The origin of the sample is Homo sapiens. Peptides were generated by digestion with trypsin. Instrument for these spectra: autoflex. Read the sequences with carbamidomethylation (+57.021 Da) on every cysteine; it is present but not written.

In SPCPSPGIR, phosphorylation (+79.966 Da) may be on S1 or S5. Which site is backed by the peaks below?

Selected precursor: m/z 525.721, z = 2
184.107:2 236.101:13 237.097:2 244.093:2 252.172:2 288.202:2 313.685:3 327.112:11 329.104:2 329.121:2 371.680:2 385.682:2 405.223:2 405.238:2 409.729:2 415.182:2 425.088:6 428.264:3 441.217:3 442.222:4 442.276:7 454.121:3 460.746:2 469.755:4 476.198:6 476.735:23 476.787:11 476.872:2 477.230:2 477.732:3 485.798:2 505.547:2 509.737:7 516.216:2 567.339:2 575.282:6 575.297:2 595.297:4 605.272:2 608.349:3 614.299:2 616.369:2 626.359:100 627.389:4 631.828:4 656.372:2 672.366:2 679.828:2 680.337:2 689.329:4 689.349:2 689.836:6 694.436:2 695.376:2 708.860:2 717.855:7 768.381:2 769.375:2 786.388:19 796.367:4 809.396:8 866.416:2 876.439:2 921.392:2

S1 fits b3 at 425.088, y6 at 626.359 and y7 at 786.388; the alternative, S5, fails to. Modification site S1, peptide S(ph)PCPSPGIR.

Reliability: secure, 99%
What each peak is: y6 at 626.359, prec-H3PO4++ at 476.735, y7 at 786.388, b3-H3PO4 at 327.112, y4 at 442.276, b3 at 425.088, y8++ at 442.222, y6-H2O at 608.349, y6++ at 313.685, y7-H2O at 768.381, y8-NH3 at 866.416, y2 at 288.202